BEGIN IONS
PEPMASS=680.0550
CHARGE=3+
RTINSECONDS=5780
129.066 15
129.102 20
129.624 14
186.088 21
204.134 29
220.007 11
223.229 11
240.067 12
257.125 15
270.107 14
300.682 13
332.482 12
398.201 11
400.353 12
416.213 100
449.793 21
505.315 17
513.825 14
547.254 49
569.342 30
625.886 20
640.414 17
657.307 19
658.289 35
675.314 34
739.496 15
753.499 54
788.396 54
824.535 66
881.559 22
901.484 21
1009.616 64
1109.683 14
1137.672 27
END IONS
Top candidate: ITVRGLLAGQQLIQMPDGK (0.99)
Theoretical neutral mass: 2037.1405 Da
Mass error: +1.3 ppm
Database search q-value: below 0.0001
Protein's organism: Trichoplusia ni
Measured neutral mass: 2037.143 Da
Order not fixed by the main ion series: I1-L6, P16-D17, G18-K19
Fragment ions:
  129.066 int. AG
  129.102 y1-18
  186.088 int. GQ
  204.134 y2
  257.125 int. QQ
  270.107 int. PDG
  398.201 y4-18
  416.213 y4
  505.315 b10^2
  547.254 y5
  569.342 b11^2
  625.886 b12^2
  640.414 b6
  657.307 y6-18
  658.289 y6-17
  675.314 y6
  753.499 b7
  788.396 y7
  824.535 b8
  881.559 b9
  901.484 y8
  1009.616 b10
  1109.683 a11
  1137.672 b11

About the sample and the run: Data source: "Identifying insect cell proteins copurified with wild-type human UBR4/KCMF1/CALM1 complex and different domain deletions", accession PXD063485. Organism(s): Trichoplusia ni. Experimental condition: strain: High Five cells; material: purified recombinant human UBR4/KCMF1/CALM1 complex with copurified insect proteins; extract: HisTrap affinity and size-exclusion purification. The proteins underwent trypsin digestion. Instrument: Orbitrap Exploris 480; fragmentation: HCD.